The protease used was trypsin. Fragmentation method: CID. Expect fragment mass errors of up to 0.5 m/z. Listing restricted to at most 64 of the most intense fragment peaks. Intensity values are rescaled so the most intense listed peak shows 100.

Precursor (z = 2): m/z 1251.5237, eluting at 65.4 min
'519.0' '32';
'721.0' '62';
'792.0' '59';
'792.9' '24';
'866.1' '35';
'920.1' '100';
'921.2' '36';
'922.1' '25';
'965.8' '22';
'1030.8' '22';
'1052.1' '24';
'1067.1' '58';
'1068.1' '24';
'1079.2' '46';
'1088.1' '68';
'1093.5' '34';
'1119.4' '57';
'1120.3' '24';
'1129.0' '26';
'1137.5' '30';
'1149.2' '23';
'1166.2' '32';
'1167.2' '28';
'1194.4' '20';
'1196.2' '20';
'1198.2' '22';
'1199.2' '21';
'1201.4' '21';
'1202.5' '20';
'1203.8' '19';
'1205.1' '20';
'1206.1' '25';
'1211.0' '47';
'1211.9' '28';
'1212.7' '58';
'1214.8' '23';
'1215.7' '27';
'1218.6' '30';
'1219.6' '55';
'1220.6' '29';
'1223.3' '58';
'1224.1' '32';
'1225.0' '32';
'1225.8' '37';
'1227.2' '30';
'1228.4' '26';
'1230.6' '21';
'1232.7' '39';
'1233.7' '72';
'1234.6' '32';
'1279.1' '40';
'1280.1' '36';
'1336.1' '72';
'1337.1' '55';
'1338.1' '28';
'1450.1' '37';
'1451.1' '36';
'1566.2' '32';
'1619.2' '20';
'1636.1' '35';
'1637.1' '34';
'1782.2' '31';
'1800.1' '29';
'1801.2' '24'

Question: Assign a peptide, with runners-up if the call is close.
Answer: DLVDIM(ox)YGENGPDFGAASDGDGDR
Probability correct: 0.99

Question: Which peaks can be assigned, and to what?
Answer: 519.0 (y5), 721.0 (y7), 792.0 (y8), 792.9 (y8 isotope), 866.1 (b7), 920.1 (y10), 921.2 (y10 isotope), 1052.1 (b9), 1067.1 (y11), 1068.1 (y11 isotope), 1088.1 (y21++), 1137.5 (y22++), 1149.2 (b10-NH3), 1166.2 (b10), 1167.2 (b10 isotope), 1205.1 (b11-H2O), 1206.1 (b11-NH3), 1223.3 (b11), 1224.1 (b11 isotope), 1279.1 (y13), 1280.1 (y13 isotope), 1336.1 (y14), 1337.1 (y14 isotope), 1450.1 (y15), 1451.1 (y15 isotope)

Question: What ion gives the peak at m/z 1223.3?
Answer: m/z 1223.3: b11, the first 11 residues (DLVDIMYGENG), charge 1+.